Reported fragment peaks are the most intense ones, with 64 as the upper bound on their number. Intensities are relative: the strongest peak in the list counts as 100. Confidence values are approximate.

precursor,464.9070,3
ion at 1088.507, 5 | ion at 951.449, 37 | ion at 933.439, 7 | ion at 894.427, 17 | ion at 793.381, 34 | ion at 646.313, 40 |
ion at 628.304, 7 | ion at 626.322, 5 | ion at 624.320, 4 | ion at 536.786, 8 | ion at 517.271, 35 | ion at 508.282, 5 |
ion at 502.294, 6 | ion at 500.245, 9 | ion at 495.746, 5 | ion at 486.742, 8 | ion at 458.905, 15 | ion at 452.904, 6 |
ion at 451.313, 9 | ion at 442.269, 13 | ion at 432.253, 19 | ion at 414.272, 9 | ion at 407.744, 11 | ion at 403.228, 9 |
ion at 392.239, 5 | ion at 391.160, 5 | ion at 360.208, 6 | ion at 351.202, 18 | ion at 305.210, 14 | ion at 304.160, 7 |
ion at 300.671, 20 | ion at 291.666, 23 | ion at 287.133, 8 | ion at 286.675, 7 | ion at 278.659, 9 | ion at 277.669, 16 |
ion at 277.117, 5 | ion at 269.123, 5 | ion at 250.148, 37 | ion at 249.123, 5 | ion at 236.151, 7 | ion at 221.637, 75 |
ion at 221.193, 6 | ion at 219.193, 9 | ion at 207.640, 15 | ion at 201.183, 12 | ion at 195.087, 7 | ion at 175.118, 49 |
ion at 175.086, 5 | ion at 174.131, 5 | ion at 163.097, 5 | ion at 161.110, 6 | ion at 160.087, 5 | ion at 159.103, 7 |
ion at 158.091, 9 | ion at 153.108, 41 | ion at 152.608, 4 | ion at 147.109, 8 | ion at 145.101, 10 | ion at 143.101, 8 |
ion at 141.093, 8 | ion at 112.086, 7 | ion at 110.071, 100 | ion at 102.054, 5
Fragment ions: 175.118 is y1 +R; 304.160 is y2 +E; 403.228 is y3 +V; 517.271 is y4 +N; 646.313 is y5 +E; 793.381 is y6 +F; 894.427 is y7 +T; 951.449 is y8 +G; 442.269 is b1 +[+304.2054]-H; 221.637 is b1++; 250.148 is b2++ +G; 300.671 is b3++ +T; 495.746 is b6++ +FEN; 158.091 is y1-NH3; 287.133 is y2-NH3; 500.245 is y4-NH3; 628.304 is y5-H2O; 933.439 is y8-H2O; 291.666 is b3-H2O++; 486.742 is b6-H2O++; 414.272 is a1; 458.905 is p-H2O+++; 249.123 is int. TF; 277.117 is int. FE; 391.160 is int. FEN; 102.054 is Imm-E; 110.071 is Imm-H; 112.086 is Imm-R-NH3; 305.210 is whole tag
Hits: {"[+304.2054]-HGTFENVER": "secure, 99%"}
Elemental formula: C53[13C]7H93N18[15N]O19 | Mass error: -7.8 ppm | Share of listed intensity explained: 66% | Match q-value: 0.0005 | Source protein: Uncharacterized protein (PTTT1_LOCUS17325, A0A8J9X3R6) | Position in protein: 97-105 | Residues whose order the peaks leave open: none

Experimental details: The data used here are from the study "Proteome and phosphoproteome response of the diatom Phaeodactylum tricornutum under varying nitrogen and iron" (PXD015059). Origin (species): Phaeodactylum tricornutum. Sample details: material: cells. Digestion protease: trypsin. Analysis was carried out on LTQ Orbitrap Velos.